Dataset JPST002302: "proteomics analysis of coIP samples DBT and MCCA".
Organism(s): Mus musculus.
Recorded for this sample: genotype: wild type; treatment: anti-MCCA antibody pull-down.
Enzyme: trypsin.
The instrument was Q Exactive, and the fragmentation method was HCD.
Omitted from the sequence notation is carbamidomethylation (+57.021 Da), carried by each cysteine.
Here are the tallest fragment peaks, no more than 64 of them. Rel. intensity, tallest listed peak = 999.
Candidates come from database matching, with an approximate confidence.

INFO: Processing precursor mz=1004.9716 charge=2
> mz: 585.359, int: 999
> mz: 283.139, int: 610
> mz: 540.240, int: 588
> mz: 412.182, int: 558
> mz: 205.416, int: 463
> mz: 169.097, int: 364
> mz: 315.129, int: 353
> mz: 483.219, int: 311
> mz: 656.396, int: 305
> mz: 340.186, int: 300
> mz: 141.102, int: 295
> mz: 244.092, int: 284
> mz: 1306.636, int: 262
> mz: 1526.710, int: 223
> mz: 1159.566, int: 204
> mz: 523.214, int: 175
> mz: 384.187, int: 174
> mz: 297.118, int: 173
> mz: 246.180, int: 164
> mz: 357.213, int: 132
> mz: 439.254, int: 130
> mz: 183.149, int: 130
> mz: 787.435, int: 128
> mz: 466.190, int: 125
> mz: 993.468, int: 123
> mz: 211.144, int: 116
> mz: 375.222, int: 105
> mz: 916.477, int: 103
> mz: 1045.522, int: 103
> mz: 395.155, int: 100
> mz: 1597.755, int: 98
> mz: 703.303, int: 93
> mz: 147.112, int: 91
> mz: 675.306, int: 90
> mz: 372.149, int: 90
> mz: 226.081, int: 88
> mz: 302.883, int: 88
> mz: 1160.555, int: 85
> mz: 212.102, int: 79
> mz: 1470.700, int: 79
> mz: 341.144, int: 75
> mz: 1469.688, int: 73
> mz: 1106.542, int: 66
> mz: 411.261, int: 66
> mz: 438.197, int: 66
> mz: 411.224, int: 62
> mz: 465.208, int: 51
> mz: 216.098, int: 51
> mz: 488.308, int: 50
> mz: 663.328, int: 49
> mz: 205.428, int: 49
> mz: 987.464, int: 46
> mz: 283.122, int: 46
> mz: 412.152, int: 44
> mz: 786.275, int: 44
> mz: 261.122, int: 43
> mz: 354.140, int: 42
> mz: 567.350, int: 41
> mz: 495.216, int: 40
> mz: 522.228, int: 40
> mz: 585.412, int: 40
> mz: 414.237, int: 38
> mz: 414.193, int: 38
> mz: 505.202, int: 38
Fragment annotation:
y1 +K	147.112
y2 +V	246.180
y3 +E	375.222
y4 +I	488.308
y5 +P	585.359
y6 +A	656.396
y7 +M	787.435
y8 +E	916.477
y9 +E	1045.522
y10 +N	1159.566
y11 +F	1306.636
y12 +Y	1469.688
y13 +G	1526.710
y14 +A	1597.755
b2 +[Delta:H(2)C(2)]-AA	169.097
b3 +N	283.139
b4 +E	412.182
b5 +A	483.219
b6 +G	540.240
b7 +Y	703.303
y3-H2O	357.213
y5-H2O	567.350
b4-NH3	395.155
b5-H2O	465.208
b5-NH3	466.190
b6-H2O	522.228
b6-NH3	523.214
a2	141.102
a4	384.187
a7	675.306
internal-PI-CO	183.149
internal-PI	211.144
internal-NE-CO	216.098
internal-NE-H2O	226.081
internal-NE	244.092
internal-ANE-H2O	297.118
internal-ANE	315.129
internal-PIE	340.186
internal-NEAG	372.149
internal-APIE	411.224
internal-PIEV	439.254
y12 isotope	1470.700
Peptide: [Delta:H(2)C(2)]-AANEAGYFNEEMAPIEVK
P(correct): 70%
Runners-up: something else (prob. 30%)